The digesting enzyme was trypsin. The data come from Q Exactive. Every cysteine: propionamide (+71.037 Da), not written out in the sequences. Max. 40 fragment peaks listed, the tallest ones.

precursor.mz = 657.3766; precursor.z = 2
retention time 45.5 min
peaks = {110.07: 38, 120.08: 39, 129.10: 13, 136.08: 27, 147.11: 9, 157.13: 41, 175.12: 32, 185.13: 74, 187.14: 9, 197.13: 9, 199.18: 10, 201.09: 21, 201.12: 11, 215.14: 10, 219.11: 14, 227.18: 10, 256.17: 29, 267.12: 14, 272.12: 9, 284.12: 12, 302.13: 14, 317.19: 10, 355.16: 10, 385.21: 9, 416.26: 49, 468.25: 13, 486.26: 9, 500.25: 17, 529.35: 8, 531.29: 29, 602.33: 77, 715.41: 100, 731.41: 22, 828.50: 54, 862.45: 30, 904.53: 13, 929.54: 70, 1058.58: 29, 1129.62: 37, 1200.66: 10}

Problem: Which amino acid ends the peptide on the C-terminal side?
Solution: Arginine, written R.

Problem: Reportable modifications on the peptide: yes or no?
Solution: No modifications to list.

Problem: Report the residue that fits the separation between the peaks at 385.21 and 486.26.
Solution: Gap: 101.05 | Match: threonine (T) | Residue mass: 101.05

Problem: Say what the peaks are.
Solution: a(2) at 157.13, y(1) at 175.12, b(2) at 185.13, int. TL-CO at 187.14, int. TL-H2O at 197.13, int. LL-CO at 199.18, int. AE at 201.09, int. TL at 215.14, int. LL at 227.18, b(3) at 256.17, int. AAE at 272.12, int. AET-H2O at 284.12, int. AET at 302.13, y(3) at 317.19, b(4) at 385.21, y(4) at 416.26, b(5)-H2O at 468.25, b(5) at 486.26, y(5) at 531.29, y(6) at 602.33, y(7) at 715.41, y(8) at 828.50, y(9) at 929.54, y(10) at 1058.58, y(11) at 1129.62, y(12) at 1200.66

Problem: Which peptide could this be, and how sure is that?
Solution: {"LAAETLLADVAAR": "99%"}

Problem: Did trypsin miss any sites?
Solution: The peptide contains none.